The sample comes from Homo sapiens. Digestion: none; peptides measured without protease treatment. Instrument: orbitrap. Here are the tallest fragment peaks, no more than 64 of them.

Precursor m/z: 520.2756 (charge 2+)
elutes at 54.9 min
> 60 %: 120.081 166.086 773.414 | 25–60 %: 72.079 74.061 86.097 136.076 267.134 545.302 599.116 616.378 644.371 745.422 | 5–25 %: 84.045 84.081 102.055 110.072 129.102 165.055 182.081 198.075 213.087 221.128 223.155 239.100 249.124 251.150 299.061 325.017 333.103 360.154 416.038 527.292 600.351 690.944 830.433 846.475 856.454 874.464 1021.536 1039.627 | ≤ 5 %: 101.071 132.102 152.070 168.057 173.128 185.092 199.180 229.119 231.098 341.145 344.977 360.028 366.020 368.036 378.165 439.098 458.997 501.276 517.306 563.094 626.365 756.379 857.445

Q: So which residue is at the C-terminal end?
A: That is phenylalanine (F).

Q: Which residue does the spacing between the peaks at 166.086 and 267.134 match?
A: The interval measures 101.048 and matches threonine (T), residue mass 101.048.

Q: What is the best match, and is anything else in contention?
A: RVSTTVETF [0.99]

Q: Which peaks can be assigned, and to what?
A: y1 = 166.09, y2 = 267.13, b5 = 545.30, b6 = 644.37, b7 = 773.41, b8 = 874.46, y2-H2O = 249.12, y3-H2O = 378.17, b5-H2O = 527.29, b6-H2O = 626.37, b8-H2O = 856.45, a5 = 517.31, a6 = 616.38, a7 = 745.42, int(ET-H2O) = 213.09, int(VE) = 229.12, int(ET) = 231.10, imm(V) = 72.08, imm(T) = 74.06, imm(E-H2O) = 84.05, imm(E) = 102.06, imm(F) = 120.08

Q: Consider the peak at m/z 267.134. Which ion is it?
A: What appears at m/z 267.134 is y2, namely the last 2 residues (TF), charge 1+.